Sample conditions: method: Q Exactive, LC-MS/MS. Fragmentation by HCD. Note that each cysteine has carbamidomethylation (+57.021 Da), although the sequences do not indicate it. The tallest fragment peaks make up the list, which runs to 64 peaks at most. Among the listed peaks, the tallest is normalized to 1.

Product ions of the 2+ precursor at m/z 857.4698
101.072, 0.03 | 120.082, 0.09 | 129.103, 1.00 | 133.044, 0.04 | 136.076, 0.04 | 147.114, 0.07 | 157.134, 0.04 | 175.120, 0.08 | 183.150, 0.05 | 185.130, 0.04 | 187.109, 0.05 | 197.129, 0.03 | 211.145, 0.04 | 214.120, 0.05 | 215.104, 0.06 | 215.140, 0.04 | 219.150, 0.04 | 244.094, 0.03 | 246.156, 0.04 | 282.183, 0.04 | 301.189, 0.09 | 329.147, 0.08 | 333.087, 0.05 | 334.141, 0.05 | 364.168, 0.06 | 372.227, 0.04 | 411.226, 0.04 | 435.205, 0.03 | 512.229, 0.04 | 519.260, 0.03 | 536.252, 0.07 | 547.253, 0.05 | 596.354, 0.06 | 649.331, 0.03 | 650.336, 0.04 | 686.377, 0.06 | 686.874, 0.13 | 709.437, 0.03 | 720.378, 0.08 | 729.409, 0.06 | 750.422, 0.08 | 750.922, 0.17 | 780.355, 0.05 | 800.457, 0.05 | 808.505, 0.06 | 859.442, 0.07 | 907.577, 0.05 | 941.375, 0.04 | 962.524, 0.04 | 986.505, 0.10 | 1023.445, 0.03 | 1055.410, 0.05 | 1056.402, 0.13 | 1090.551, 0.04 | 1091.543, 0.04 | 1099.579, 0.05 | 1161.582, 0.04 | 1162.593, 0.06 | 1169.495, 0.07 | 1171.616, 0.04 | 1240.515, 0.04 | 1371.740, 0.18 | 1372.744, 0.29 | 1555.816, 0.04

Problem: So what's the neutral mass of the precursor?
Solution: In daltons, 1712.925, from (m/z − 1.00728) × 2.

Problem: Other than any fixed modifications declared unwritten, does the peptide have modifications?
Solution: No modifications to list.

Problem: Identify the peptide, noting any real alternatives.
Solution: {"DVKPLAEQIAITAGCK": "near certain, 99%"}

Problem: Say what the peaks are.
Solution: 147.114 (y1); 364.168 (y3); 435.205 (y4); 536.252 (y5); 649.331 (y6); 720.378 (y7); 1090.551 (y10); 1161.582 (y11); 1371.740 (y13); 686.377 (y13²⁺); 750.422 (y14²⁺); 215.104 (b2); 129.103 (y1-H2O); 187.109 (a2); 101.072 (imm. Q); 133.044 (imm. C(cam)); 1162.593 (y11 13C); 1372.744 (y13 13C)